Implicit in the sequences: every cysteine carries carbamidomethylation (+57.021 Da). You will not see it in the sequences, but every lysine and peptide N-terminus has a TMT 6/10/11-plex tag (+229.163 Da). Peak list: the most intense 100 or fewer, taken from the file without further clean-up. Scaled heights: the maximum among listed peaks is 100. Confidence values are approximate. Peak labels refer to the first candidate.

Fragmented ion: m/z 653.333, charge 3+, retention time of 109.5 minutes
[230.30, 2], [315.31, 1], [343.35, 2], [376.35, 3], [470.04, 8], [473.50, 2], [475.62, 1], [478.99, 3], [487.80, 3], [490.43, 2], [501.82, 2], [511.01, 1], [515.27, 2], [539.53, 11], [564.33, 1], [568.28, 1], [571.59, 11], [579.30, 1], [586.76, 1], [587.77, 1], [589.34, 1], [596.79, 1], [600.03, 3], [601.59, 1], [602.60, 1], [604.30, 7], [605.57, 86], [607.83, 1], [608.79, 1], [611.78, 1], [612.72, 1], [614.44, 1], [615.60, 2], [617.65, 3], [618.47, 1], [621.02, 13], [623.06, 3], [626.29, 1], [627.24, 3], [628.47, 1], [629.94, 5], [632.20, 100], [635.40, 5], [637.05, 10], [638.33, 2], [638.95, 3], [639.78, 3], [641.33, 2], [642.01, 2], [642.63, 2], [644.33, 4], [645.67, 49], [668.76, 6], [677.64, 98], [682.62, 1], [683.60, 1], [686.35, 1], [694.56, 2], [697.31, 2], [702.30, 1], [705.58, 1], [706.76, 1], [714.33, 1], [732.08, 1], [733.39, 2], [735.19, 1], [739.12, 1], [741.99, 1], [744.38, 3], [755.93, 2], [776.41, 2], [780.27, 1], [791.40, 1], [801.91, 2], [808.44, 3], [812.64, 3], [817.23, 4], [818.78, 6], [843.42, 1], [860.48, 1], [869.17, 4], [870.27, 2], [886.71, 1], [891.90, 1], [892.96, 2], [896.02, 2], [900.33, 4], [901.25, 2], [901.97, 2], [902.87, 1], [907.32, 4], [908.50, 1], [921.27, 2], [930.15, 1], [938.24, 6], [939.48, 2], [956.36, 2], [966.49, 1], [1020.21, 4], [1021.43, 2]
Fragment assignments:
b1 343.35
y12 3+ 539.53
y8 2+ 571.59
b3 605.57
y10 2+ 677.64
y12 2+ 808.44
b11 2+ 812.64
Call: IFDPDRYQM[Oxidation]VICR - 90%
Mods: oxidation on M9; Chemical formula: C83[13C]4H137N22[15N]O24S2; Backbone bonds with an ion: 4 of 12; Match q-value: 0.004

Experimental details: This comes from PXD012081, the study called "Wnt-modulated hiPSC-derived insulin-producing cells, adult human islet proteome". Species sampled: Homo sapiens. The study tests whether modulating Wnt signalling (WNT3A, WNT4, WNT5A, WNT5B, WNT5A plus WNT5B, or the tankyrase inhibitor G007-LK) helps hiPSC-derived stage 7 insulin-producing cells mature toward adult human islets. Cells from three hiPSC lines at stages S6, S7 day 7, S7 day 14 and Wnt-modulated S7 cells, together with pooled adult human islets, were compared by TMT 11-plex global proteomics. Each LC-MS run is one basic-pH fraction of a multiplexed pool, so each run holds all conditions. Sample details: run type: fraction series; material: hiPSC-derived pancreatic endocrine cells and adult pancreatic islets (mixed in TMT pool); extract: basic pH reversed-phase peptide fraction. Protease: trypsin. Which instrument and fragmentation? Orbitrap Fusion and CID. Fragments were measured at unit resolution, so match them within 0.5 m/z.